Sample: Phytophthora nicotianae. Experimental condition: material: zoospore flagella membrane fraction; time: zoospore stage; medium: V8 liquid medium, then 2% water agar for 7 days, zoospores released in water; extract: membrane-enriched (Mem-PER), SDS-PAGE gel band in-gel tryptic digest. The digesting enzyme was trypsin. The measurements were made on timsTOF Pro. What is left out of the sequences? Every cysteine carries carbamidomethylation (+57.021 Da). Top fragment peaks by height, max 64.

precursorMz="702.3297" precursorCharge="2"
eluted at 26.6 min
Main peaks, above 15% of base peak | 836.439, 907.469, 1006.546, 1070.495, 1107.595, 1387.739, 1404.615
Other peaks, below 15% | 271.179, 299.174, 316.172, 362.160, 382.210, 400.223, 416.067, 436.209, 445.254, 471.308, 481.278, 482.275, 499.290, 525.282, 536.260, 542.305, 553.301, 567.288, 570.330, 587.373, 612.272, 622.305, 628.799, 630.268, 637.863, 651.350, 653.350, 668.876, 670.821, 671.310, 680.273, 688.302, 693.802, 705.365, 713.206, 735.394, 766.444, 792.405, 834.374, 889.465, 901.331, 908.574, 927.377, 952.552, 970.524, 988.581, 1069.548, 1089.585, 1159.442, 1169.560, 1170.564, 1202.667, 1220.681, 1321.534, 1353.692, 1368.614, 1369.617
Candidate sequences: {"FSVYN(+0.98)SYPNVGR": 0.85}
Monoisotopic mass: 1402.6517 Da | Explained intensity: 12% | Bond coverage: 7 of 11 | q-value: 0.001
What each peak is: [(445.25, "y(4)"), (525.28, "y(5)-17"), (542.31, "y(5)"), (612.27, "b(5)"), (628.80, "y(11)^2+"), (705.37, "y(6)"), (792.41, "y(7)"), (1070.50, "y(9)"), (1169.56, "y(10)"), (1170.56, "y(10) iso1")]